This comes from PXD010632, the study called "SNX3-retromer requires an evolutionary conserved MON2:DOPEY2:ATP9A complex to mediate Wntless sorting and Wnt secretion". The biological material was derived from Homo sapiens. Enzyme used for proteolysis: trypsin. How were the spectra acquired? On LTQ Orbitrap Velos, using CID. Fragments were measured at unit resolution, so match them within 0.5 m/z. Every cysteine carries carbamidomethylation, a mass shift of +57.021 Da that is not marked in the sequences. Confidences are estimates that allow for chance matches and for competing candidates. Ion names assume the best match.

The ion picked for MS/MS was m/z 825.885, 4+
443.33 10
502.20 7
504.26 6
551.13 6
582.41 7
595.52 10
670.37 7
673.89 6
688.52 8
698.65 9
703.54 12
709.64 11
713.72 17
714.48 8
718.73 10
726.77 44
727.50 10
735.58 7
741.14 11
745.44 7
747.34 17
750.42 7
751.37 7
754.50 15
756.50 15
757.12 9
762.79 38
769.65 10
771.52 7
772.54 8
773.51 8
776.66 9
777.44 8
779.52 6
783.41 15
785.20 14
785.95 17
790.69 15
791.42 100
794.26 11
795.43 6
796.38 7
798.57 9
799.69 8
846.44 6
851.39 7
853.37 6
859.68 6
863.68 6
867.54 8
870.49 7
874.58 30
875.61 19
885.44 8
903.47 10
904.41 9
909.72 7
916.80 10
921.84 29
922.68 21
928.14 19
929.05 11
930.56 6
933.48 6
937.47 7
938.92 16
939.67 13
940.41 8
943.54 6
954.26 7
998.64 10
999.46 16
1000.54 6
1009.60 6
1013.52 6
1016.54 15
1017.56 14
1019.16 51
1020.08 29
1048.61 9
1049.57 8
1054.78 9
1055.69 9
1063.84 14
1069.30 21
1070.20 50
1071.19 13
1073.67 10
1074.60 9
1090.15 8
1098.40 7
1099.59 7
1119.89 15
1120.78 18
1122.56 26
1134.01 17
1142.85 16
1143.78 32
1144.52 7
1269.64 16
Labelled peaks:
502.20 b4-H2O
670.37 y5-H2O
688.52 y5
745.44 b6
762.79 y18+++
846.44 b7
851.39 y6
874.58 y14++
885.44 b8-H2O
903.47 b8
938.92 y15++
999.46 b9-NH3
1000.54 b9-NH3 M+1
1016.54 b9
1019.16 y16++
Sequence: QNYNPQTGIFTCEVPGVYYFAYHVHCK(+8)
Estimated probability: 98%
Modified residues: a heavy SILAC label on K27
Explained intensity: 17%
Bonds covered: 9 of 26
Source protein: Collagen alpha-1(VIII) chain (COL8A1, P27658)
Protein's organism: Homo sapiens
Residues the ladder does not order: Q1-Q6, F10-T11, V14-A21, H23-K27